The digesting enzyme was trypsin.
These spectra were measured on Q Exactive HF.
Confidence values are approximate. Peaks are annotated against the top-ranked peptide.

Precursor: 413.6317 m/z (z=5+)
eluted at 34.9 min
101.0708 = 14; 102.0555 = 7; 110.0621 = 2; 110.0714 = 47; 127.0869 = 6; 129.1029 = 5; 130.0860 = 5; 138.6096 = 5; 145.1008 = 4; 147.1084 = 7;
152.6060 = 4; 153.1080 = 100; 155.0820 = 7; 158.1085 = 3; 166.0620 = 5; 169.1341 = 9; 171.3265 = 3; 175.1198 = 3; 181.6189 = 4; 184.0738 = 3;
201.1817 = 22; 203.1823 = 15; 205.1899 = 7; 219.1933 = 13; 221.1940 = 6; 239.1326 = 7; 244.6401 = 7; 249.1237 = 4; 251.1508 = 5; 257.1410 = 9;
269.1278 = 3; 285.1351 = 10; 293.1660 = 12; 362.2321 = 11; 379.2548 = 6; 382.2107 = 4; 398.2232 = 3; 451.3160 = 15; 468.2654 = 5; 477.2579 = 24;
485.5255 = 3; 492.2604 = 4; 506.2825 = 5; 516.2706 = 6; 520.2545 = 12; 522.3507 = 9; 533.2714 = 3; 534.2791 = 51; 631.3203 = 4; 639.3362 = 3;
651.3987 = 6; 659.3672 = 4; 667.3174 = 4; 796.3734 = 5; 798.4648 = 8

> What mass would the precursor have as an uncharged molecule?
2063.122 Da, calculated as (m/z − 1.00728) × 5.

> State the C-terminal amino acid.
Lysine, K.

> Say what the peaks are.
* 101.0708 = immonium Q
* 102.0555 = immonium E
* 110.0714 = immonium H
* 362.2321 = b1
* 451.3160 = y1
* 468.2654 = y5 2+
* 477.2579 = b2
* 506.2825 = a3
* 516.2706 = b3-H2O
* 522.3507 = y2
* 534.2791 = b3
* 651.3987 = y3
* 798.4648 = y4

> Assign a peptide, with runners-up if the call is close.
[+304.2054]-GDGPVQGTIHFEAK[+304.2054]
Match probability: 0.99

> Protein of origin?
Superoxide dismutase [Cu-Zn] (SOD1, Q5FB29), residues 11 to 24; the same sequence is also encoded elsewhere (other genes: 5).

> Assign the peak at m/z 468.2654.
Peak at m/z 468.2654, assigned y5 2+: the last 5 residues (HFEAK), charge 2+.

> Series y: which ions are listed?
y1, y2, y3, y4 and y5.